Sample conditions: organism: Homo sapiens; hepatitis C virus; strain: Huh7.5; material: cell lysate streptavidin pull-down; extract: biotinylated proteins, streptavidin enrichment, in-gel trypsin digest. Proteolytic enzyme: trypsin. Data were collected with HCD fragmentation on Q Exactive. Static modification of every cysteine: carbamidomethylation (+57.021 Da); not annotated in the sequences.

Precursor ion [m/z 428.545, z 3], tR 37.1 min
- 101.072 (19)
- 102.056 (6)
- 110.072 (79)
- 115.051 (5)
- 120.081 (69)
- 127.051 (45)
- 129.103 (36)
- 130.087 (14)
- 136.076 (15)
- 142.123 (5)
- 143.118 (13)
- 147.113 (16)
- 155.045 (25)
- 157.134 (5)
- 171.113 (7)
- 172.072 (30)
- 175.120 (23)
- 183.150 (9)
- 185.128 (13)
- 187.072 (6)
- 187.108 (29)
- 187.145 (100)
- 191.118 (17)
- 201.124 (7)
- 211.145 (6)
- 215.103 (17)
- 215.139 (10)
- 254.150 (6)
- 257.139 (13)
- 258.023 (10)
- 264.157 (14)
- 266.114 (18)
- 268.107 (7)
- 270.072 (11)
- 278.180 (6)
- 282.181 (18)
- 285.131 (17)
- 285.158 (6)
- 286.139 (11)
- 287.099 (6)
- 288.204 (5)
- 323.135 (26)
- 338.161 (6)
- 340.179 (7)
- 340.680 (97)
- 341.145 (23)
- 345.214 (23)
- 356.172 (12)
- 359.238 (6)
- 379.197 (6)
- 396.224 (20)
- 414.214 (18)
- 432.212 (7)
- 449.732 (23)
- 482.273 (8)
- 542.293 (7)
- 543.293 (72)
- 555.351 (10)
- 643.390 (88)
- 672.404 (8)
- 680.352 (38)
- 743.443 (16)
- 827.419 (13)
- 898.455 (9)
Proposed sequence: GNDVAFHFNPR[Label:13C(6)15N(4)]
Match confidence: almost certain
Alternatives: none in contention
Molecular formula: C51[13C]6H80N14[15N]4O16 | Explained intensity: 48% | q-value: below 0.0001 | Neutral mass: 1282.613 Da | Residues whose order the peaks leave open: G1-N2
Identified fragments:
185.128: y1
282.181: y2
396.224: y3
543.293: y4
680.352: y5
340.680: y5^2+
827.419: y6
414.214: y6^2+
898.455: y7
449.732: y7^2+
172.072: b2
287.099: b3
379.197: y3-NH3
155.045: b2-NH3
270.072: b3-NH3
143.118: internal VA-CO
171.113: internal VA
187.108: internal DV-CO
215.103: internal DV
286.139: internal DVA
356.172: internal AFH
110.072: H immonium
120.081: F immonium